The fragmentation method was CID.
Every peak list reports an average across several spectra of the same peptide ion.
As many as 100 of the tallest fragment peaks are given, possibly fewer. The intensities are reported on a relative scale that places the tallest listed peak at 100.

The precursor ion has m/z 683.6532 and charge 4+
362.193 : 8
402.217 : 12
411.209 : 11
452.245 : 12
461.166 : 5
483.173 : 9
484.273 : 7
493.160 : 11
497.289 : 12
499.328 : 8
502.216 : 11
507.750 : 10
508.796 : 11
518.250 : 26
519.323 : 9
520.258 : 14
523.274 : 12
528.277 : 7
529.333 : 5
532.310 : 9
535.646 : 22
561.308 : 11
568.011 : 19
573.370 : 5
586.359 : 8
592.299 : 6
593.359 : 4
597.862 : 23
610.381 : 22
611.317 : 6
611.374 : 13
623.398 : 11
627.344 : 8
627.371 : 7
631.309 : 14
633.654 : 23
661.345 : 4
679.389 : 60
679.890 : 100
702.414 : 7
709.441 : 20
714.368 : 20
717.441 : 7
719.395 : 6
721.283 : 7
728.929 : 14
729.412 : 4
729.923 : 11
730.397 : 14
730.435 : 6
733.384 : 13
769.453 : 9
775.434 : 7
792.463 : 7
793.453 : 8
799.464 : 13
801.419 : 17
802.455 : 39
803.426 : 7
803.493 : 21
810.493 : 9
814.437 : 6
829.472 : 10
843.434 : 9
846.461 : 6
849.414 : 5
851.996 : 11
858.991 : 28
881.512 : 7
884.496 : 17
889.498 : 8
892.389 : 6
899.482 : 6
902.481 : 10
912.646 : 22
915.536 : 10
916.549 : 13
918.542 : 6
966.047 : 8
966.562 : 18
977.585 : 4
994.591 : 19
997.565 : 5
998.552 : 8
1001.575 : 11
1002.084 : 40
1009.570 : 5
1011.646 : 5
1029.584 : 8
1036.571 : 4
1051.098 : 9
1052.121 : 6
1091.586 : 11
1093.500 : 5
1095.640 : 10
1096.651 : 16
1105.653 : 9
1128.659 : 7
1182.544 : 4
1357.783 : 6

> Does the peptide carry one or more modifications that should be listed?
No, none.

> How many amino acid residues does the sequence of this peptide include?
Residues: 25.

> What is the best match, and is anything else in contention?
AVIAEFVATLLFVYVTLATVIGHKR [firm, 99%]

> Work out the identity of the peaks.
484.27: b5+, 497.29: y4+, 523.27: internal LFVY, 593.36: y5-NH3+, 597.86: y11++, 610.38: y5+, 611.37: y5+ isotope, 631.31: b6+, 679.39: y12++, 679.89: y12++ isotope, 702.41: a7+, 709.44: y6+, 728.93: y13++, 730.40: b7+, 792.46: y7-H2O+, 793.45: y7-NH3+, 801.42: b8+, 802.46: y14++, 810.49: y7+, 858.99: y15++, 881.51: y8+, 884.50: b9-H2O+, 902.48: b9+, 915.54: y16++, 966.05: y17++, 977.59: y9-NH3+, 994.59: y9+, 997.57: b10-H2O+, 1001.58: y18++, 1051.10: y19++, 1095.64: y10+, 1128.66: b11+, 1357.78: y12+

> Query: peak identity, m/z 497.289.
For m/z 497.289, the assignment is y4+: the last 4 residues (GHKR), charge 1+.

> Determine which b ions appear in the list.
b5, b6, b7, b8, b9 and b11.

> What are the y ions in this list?
y4, y5, y6, y7, y8, y9, y10, y11, y12, y13, y14, y15, y16, y17, y18 and y19.